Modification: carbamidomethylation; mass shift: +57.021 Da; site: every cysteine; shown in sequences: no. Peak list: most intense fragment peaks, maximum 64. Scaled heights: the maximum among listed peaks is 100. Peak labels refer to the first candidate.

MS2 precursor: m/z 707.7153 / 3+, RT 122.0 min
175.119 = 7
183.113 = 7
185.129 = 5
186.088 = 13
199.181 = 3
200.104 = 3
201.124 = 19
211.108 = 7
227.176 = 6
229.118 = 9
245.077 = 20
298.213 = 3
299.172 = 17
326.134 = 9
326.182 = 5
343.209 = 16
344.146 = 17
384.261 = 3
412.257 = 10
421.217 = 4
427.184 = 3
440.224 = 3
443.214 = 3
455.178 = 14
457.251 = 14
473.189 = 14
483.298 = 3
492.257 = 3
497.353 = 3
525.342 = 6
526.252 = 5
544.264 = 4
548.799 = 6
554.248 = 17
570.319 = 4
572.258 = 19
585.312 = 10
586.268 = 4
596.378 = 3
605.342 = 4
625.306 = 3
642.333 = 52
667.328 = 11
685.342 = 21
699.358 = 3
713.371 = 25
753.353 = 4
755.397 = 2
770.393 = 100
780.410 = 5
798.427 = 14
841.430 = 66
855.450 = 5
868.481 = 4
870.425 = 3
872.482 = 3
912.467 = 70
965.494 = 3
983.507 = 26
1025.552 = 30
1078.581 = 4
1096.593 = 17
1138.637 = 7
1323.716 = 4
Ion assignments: y1 = 175.119, y3 = 343.209, y4 = 457.251, y5 = 585.312, y6 = 642.333, y7 = 713.371, y8 = 770.393, y9 = 841.430, y9^2+ = 421.217, y10 = 912.467, y11 = 1025.552, y12 = 1138.637, y14 = 1323.716, b2 = 229.118, b3 = 344.146, b4 = 473.189, b5 = 572.258, b6 = 685.342, b7 = 798.427, b8 = 855.450, b9 = 983.507, b10 = 1096.593, y3-NH3 = 326.182, y4-NH3 = 440.224, y6-NH3 = 625.306, b2-H2O = 211.108, b3-H2O = 326.134, b4-H2O = 455.178, b5-H2O = 554.248, b6-H2O = 667.328, b7-H2O = 780.410, b9-H2O = 965.494, b10-H2O = 1078.581, a2 = 201.124, a5 = 544.264, int LA = 185.129, int GQ = 186.088, int IL-CO = 199.181, int AAG = 200.104, int IL = 227.176, int DE = 245.077, int ILA = 298.213, int LGQ = 299.172, int ILGQ = 412.257, int VDEV = 443.214
Call: EVDEVILGQILAAGAGQNPAR
Estimated confidence: almost certain, 99%
Other possibilities: none in contention
Modified residues: none | Chemical formula: C91H153N27O31 | Intensity explained: 91% | Bond coverage: 18 of 20 | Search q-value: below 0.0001 | Neutral mass: 2120.124 Da | Order not fixed by the main ion series: E1-V2, P19-A20

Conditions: The proteins had been digested by trypsin. Source instrument: Q Exactive.